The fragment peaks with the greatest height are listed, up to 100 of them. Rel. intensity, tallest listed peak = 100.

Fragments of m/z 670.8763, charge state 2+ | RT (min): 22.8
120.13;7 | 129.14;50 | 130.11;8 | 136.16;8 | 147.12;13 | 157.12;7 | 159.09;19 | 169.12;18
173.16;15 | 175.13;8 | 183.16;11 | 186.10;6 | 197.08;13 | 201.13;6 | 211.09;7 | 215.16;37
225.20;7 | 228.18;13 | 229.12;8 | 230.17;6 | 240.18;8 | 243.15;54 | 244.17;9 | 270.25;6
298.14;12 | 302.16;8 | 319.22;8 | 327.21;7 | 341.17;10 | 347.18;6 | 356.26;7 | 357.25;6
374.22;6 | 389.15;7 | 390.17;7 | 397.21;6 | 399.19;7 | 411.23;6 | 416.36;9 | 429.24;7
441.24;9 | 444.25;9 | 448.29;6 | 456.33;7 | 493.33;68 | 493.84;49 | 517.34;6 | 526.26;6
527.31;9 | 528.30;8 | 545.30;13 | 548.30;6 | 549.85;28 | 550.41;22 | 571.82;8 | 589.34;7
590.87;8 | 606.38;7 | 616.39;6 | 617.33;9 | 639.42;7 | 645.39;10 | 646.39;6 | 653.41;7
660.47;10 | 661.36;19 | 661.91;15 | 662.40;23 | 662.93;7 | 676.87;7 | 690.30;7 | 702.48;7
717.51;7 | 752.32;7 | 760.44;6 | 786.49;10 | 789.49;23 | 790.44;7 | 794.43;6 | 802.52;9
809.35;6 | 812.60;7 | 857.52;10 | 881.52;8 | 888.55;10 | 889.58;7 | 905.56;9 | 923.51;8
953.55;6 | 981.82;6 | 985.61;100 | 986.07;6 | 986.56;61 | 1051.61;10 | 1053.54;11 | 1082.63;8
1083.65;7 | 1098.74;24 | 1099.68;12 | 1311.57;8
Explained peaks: y1+ +K at 147.12, y3+ +LR at 416.36, y4+ +E at 545.30, y5+ +D at 660.47, y6+ +E at 789.49, y7+ +V at 888.55, y8+ +P at 985.61, y8++ at 493.33, y9+ +L at 1098.74, y9++ at 549.85, y10++ +I at 606.38, b2+ +EI at 243.15, b3+ +L at 356.26, y1-H2O+ at 129.14, y4-H2O+ at 527.31, b2-H2O+ at 225.20, a2+ at 215.16, a6+ at 653.41, prec-H2O++ at 661.91, y6+ M+1 at 790.44, y7+ M+1 at 889.58, y9+ M+1 at 1099.68
Matches:
* EILPVEDELRK (99%)
Modifications: none
Chemical formula: C59H101N15O20
Calculated mass: 1339.7347 Da
Matched intensity: 40%
Bond coverage: 9 of 10
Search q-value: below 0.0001
Protein match: N-acylneuraminate-9-phosphate synthase (Nmar_0131, A9A1R0)
Species: Nitrosopumilus maritimus

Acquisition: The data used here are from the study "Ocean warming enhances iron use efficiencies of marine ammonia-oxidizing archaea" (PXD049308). Sampled organism(s): Nitrosopumilus maritimus SCM1. Conditions of this sample: strain: SCM1; material: whole cells; medium: trace metal clean medium with 1 mM ammonia. The digestion used trypsin. Acquired on Orbitrap Fusion. Fragment m/z values are accurate only to about 0.5.